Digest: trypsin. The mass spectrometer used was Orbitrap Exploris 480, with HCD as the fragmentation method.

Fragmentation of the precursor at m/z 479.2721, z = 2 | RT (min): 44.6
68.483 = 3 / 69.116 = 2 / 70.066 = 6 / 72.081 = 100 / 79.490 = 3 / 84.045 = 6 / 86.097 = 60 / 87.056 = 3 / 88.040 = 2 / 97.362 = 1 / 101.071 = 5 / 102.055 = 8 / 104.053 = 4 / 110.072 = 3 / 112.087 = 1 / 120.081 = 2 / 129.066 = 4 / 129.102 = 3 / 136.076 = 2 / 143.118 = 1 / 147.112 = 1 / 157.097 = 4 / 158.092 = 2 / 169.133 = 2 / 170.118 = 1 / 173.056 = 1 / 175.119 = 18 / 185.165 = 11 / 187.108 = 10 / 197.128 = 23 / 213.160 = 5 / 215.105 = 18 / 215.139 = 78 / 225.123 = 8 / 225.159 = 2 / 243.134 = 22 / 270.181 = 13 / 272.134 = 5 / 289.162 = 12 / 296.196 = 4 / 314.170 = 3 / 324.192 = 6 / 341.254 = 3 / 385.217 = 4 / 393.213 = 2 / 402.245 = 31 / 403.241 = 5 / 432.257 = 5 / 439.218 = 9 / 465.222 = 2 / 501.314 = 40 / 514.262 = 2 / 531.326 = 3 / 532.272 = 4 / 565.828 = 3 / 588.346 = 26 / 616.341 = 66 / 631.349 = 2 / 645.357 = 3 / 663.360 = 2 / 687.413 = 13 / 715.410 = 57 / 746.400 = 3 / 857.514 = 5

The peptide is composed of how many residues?
A total of 8 residues.

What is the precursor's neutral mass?
Result 956.530 Da; calc: (m/z − 1.00728) × 2.

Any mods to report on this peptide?
No reportable modification.

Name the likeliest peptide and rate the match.
EIVDVLNR, probability 99%

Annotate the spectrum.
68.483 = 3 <?> / 69.116 = 2 <?> / 70.066 = 6 <?> / 72.081 = 100 <imm(V)> / 79.490 = 3 <?> / 84.045 = 6 <imm(E-H2O)> / 86.097 = 60 <imm(L/I)> / 87.056 = 3 <imm(N)> / 88.040 = 2 <imm(D)> / 97.362 = 1 <?> / 101.071 = 5 <?> / 102.055 = 8 <a_1+> / 104.053 = 4 <?> / 110.072 = 3 <?> / 112.087 = 1 <imm(R-NH3)> / 120.081 = 2 <?> / 129.066 = 4 <?> / 129.102 = 3 <?> / 136.076 = 2 <?> / 143.118 = 1 <?> / 147.112 = 1 <?> / 157.097 = 4 <?> / 158.092 = 2 <y_1-NH3+> / 169.133 = 2 <?> / 170.118 = 1 <?> / 173.056 = 1 <?> / 175.119 = 18 <y_1+> / 185.165 = 11 <IV-CO internal> / 187.108 = 10 <VD-CO internal> / 197.128 = 23 <?> / 213.160 = 5 <IV internal> / 215.105 = 18 <VD internal> / 215.139 = 78 <a_2+> / 225.123 = 8 <b_2-H2O+> / 225.159 = 2 <?> / 243.134 = 22 <b_2+> / 270.181 = 13 <?> / 272.134 = 5 <y_2-NH3+> / 289.162 = 12 <y_2+> / 296.196 = 4 <?> / 314.170 = 3 <VDV internal> / 324.192 = 6 <b_3-H2O+> / 341.254 = 3 <?> / 385.217 = 4 <y_3-NH3+> / 393.213 = 2 <?> / 402.245 = 31 <y_3+> / 403.241 = 5 <?> / 432.257 = 5 <?> / 439.218 = 9 <b_4-H2O+> / 465.222 = 2 <?> / 501.314 = 40 <y_4+> / 514.262 = 2 <?> / 531.326 = 3 <?> / 532.272 = 4 <?> / 565.828 = 3 <?> / 588.346 = 26 <?> / 616.341 = 66 <y_5+> / 631.349 = 2 <?> / 645.357 = 3 <?> / 663.360 = 2 <?> / 687.413 = 13 <?> / 715.410 = 57 <y_6+> / 746.400 = 3 <?> / 857.514 = 5 <?>

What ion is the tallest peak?
The peak at m/z 72.081 is the ion imm(V), which here means the immonium ion of valine.

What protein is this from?
Histidinol-phosphate aminotransferase (hisC, Q51687), residues 238 to 245.

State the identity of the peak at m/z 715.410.
m/z: 715.410 | Ion: y_6+ | Description: the last 6 residues (VDVLNR), charge 1+

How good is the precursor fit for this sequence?
The calculated m/z equals 479.2718; accordingly, the error equals +0.6 ppm.